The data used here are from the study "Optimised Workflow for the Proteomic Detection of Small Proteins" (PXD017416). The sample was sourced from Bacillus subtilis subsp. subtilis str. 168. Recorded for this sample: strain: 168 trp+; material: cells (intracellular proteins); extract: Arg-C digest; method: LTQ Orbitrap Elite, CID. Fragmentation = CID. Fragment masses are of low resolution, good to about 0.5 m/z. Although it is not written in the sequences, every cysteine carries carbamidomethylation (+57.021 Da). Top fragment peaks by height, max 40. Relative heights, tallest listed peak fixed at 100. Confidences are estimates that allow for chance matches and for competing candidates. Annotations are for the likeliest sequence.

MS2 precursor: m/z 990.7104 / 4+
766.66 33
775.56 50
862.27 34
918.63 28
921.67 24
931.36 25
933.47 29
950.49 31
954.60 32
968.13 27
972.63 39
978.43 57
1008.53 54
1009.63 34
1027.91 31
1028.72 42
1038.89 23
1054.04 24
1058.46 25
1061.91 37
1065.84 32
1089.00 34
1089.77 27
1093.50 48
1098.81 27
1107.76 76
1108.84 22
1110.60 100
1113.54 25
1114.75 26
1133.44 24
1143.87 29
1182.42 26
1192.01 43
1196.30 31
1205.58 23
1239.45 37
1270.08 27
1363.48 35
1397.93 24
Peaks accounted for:
921.67 → y8
1008.53 → y9 +S
1107.76 → y10 +V
775.56 → y14(2+)
1028.72 → y28(3+)
1110.60 → y30(3+) +FV
1143.87 → y31(3+) +V
1239.45 → y34(3+) +GDD
1205.58 → b22(2+)
1270.08 → b23(2+) +E
1009.63 → y9 13C
1108.84 → y10 13C
Best candidate: ENGDDVFVHFSAIQ[Deamidated]SDGFKSLDEGQKVSFDVEQGAR as its M+1 isotope
Confidence: 45%
Lower-ranked matches: EN[Deamidated]GDDVFVHFSAIQSDGFKSLDEGQ[Deamidated]KVSFDVEQGAR (confidence 20%); ENGDDVFVHFSAIQSDGFKSLDEGQ[Deamidated]KVSFDVEQGAR as its M+1 isotope (confidence 10%); something unlisted (confidence 25%)
Measured neutral mass: 3958.812 Da (M+1 peak)